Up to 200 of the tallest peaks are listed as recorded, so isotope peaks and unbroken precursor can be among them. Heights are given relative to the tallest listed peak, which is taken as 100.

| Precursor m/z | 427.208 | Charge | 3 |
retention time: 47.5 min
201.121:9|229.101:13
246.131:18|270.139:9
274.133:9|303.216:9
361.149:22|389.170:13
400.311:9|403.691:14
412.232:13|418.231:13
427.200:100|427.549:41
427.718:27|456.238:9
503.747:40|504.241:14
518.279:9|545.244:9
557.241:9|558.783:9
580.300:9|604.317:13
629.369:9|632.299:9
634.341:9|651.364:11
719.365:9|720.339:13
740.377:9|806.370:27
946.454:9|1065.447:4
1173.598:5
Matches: {"C[Carbamidomethyl]LSISDWDRK": "near certain, 99%"}
Bond coverage: 6 of 9; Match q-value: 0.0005
Peak assignments: y8++ 503.747, y6+ 806.370, b3+ 361.149, a2+ 246.131, y6++ 403.691, y4+ 604.317, y3+ 418.231, y2+ 303.216

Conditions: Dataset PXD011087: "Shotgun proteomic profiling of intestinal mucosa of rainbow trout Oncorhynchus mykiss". This one is from Oncorhynchus mykiss. Sample conditions: material: posterior intestinal mucosa; treatment: mock exposure (sterile tryptic soya broth); time: 3 days post exposure; extract: FASP tryptic digest. The protease here was trypsin. Acquisition instrument: TripleTOF 5600.